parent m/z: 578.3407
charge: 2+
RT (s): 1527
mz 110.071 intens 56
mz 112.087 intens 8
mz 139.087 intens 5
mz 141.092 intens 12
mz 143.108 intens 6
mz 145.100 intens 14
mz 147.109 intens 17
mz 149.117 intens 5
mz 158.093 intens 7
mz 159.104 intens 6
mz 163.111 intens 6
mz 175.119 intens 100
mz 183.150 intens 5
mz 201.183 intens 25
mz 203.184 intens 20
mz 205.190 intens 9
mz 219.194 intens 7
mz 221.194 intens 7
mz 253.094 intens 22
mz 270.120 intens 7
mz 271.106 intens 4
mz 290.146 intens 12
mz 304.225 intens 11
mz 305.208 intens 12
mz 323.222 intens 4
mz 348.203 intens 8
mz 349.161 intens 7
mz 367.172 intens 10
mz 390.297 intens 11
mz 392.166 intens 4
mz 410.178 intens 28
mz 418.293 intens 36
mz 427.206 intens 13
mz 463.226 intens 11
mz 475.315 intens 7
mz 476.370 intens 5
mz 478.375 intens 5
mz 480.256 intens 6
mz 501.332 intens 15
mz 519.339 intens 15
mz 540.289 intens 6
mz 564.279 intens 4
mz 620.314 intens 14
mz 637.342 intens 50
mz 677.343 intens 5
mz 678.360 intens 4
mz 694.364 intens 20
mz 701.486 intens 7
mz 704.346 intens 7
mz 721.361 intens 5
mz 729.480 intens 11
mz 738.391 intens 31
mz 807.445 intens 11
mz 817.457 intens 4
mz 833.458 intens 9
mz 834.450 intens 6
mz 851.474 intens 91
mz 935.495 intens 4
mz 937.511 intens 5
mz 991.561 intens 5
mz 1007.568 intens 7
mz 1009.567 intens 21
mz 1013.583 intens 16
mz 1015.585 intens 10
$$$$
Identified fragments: {"110.07": "H immonium", "112.09": "R-NH3 immonium", "158.09": "y1-NH3", "175.12": "y1", "253.09": "HD internal", "290.15": "y2", "348.20": "PIH internal", "390.30": "a1", "410.18": "y3-NH3", "418.29": "b1", "427.21": "y3", "501.33": "b2-H2O", "519.34": "b2", "540.29": "y4", "620.31": "y5-NH3", "637.34": "y5", "701.49": "a4", "721.36": "y6-NH3", "729.48": "b4", "738.39": "y6"}
Proposed sequence: [+304.2054]-LTPIHDR
Match confidence: 99%
Alternative assignments: -
Calculated monoisotopic mass: 1154.6715 Da; Mass error: -4.0 ppm; Share of listed intensity explained: 49%; Observed mass: 1154.667 Da; Order taken from the database: none

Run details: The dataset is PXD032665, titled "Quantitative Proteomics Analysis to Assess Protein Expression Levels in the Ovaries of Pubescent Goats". Sample from Capra hircus. Recorded for this sample: strain: Anhui white goat; material: ovary; itraq mix: prepubertal and pubertal ovaries. The digestion used trypsin. Acquired on Q Exactive HF.